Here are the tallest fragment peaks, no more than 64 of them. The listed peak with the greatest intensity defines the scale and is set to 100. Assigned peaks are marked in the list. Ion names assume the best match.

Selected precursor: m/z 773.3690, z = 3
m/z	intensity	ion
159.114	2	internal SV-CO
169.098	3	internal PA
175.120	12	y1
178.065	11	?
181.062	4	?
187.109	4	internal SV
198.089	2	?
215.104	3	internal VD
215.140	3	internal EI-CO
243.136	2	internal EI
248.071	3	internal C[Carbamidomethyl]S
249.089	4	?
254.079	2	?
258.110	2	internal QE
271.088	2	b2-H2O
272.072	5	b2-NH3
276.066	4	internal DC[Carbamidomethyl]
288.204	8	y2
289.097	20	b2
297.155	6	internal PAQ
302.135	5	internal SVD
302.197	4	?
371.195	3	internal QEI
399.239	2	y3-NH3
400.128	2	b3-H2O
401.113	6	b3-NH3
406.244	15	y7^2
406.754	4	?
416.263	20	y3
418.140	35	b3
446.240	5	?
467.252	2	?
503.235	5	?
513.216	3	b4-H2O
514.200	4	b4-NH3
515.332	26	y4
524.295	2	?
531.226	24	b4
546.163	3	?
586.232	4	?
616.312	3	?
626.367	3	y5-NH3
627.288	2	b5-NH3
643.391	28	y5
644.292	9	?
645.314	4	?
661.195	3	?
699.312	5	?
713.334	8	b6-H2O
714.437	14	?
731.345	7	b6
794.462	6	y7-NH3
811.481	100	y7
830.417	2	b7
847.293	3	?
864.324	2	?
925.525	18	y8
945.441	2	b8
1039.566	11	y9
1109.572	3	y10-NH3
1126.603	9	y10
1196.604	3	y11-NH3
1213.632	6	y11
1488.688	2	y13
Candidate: C[Carbamidomethyl]QEILSVDC[Carbamidomethyl]SSNNPAQVQLR, probability 99%
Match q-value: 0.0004 | Observed mass: 2317.085 Da

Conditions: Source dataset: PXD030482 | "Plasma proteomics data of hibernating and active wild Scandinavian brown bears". Organism of origin: Ursus arctos arctos. Experimental condition: material: blood plasma (EDTA); extract: 50K MWCO filter permeate. The proteins had been digested by trypsin. Mass spectrometer Q Exactive HF, fragmentation HCD.